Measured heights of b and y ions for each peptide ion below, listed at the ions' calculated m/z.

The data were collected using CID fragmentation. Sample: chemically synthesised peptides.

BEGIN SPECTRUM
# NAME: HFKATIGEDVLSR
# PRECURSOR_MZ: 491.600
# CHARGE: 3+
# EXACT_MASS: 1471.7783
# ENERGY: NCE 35
# peak_mz,Abundance,assignment
143.071,1,b2++
175.119,8,y1+
188.121,1,y3++
207.118,1,b3++
237.655,1,y4++
262.151,17,y2+
285.135,19,b2+
293.161,4,b5++
295.169,1,y5++
349.703,15,b6++
375.235,67,y3+
378.214,6,b7++
388.201,5,y7++
413.230,5,b3+
442.735,26,b8++
444.743,8,y8++
474.303,61,y4+
484.267,6,b4+
495.267,1,y9++
500.248,26,b9++
530.785,1,y10++
549.783,21,b10++
585.314,10,b5+
589.330,74,y5+
594.833,25,y11++
606.325,6,b11++
649.841,10,b12++
668.367,63,y12++
698.398,11,b6+
718.373,26,y6+
755.420,5,b7+
775.394,100,y7+
884.462,3,b8+
888.479,7,y8+
989.526,2,y9+
999.489,2,b9+
1060.563,4,y10+
1098.558,1,b10+
END SPECTRUM

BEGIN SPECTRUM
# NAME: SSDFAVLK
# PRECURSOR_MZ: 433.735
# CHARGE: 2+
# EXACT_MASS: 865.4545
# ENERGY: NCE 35
# peak_mz,Abundance,assignment
147.113,15,y1+
175.071,26,b2+
260.197,13,y2+
290.098,8,b3+
346.703,2,y6++
359.265,5,y3+
390.219,2,y7++
430.302,1,y4+
508.204,3,b5+
577.371,21,y5+
607.272,9,b6+
692.398,100,y6+
720.356,8,b7+
779.430,6,y7+
END SPECTRUM

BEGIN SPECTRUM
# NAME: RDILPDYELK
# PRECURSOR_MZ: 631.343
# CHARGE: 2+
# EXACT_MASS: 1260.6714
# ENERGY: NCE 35
# peak_mz,Abundance,assignment
260.197,27,y2+
272.135,5,b2+
298.182,1,b5++
334.169,1,y5++
355.695,1,b6++
382.695,1,y6++
385.219,3,b3+
389.239,2,y3+
439.237,1,y7++
495.779,1,y8++
498.303,29,b4+
501.748,3,b8++
552.303,64,y4+
553.292,17,y9++
558.290,1,b9++
595.356,2,b5+
667.330,1,y5+
710.383,100,b6+
764.383,17,y6+
873.446,15,b7+
877.467,3,y7+
990.551,5,y8+
1002.489,88,b8+
1105.578,3,y9+
1115.573,34,b9+
END SPECTRUM

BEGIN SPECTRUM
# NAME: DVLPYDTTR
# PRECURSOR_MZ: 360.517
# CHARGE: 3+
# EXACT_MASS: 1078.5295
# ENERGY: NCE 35
# peak_mz,Abundance,assignment
175.119,6,y1+
189.111,1,y3++
215.103,100,b2+
246.624,2,y4++
276.167,3,y2+
328.156,13,y5++
328.187,13,b3+
376.682,2,y6++
377.214,5,y3+
433.224,19,y7++
482.759,2,y8++
492.241,6,y4+
588.303,1,b5+
655.305,1,y5+
703.330,1,b6+
752.357,1,y6+
865.441,1,y7+
END SPECTRUM

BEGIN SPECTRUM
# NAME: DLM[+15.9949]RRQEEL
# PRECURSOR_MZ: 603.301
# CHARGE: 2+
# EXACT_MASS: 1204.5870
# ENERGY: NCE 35
# peak_mz,Abundance,assignment
229.118,2,b2+
261.145,1,y2+
266.631,1,b4++
344.682,2,b5++
376.154,1,b3+
390.187,1,y3+
408.711,3,b6++
415.728,7,y6++
473.232,23,b7++
489.245,12,y7++
518.246,1,y4+
532.255,2,b4+
537.753,29,b8++
545.787,100,y8++
674.347,4,y5+
688.356,2,b5+
816.414,1,b6+
830.448,1,y6+
945.457,1,b7+
977.483,1,y7+
1074.500,1,b8+
END SPECTRUM

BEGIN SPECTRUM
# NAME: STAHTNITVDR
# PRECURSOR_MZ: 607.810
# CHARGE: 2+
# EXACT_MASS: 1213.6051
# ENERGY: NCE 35
# peak_mz,Abundance,assignment
175.119,5,y1+
189.087,1,b2+
249.619,1,b5++
260.124,1,b3+
290.146,8,y2+
363.182,1,b7++
389.214,8,y3+
397.183,24,b4+
413.706,1,b8++
463.241,1,b9++
478.251,92,y8++
490.262,35,y4+
498.231,21,b5+
513.770,51,y9++
520.754,1,b10++
564.294,7,y10++
603.346,5,y5+
612.274,2,b6+
717.389,61,y6+
725.358,19,b7+
818.437,100,y7+
826.405,6,b8+
925.474,4,b9+
955.496,17,y8+
1026.533,8,y9+
1040.501,21,b10+
END SPECTRUM